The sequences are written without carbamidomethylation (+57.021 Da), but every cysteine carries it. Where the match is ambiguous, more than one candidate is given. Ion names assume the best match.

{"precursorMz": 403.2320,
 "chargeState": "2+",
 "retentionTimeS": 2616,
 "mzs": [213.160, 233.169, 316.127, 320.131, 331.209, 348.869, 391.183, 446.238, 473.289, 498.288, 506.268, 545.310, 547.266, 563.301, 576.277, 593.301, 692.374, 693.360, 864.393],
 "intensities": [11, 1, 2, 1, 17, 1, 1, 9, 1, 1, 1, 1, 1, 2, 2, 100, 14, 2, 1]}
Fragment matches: y3 +GVR = 331.209; y4 +D = 446.238; y5 +F = 593.301; y6 +V = 692.374; b2 +LV = 213.160; y5-NH3 = 576.277
Hits:
- LVFDGVR | 99%
Error: +0.1 ppm | Explained intensity: 90% | Backbone bonds with an ion: 4 of 6 | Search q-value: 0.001 | Observed mass: 804.449 Da | Stretches of unproven order: G5-R7

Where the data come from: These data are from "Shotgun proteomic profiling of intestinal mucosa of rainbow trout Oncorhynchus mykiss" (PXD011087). The sample was obtained from Oncorhynchus mykiss. Posterior intestinal mucosa scraped, pooled from 3 fish, lysed in urea/thiourea/CHAPS buffer, FASP digestion with trypsin/Lys-C, iRT peptides spiked; microflow C18 LC on TripleTOF 5600+, information-dependent acquisition (Top-40) for library, SWATH for quantification. Sample details: material: posterior intestinal mucosa; treatment: Yersinia ruckeri biotype 2 (A7959-11) bath exposure; time: 3 days post exposure; extract: FASP tryptic digest. Digestion of the proteins employed trypsin. Instrument used: TripleTOF 5600.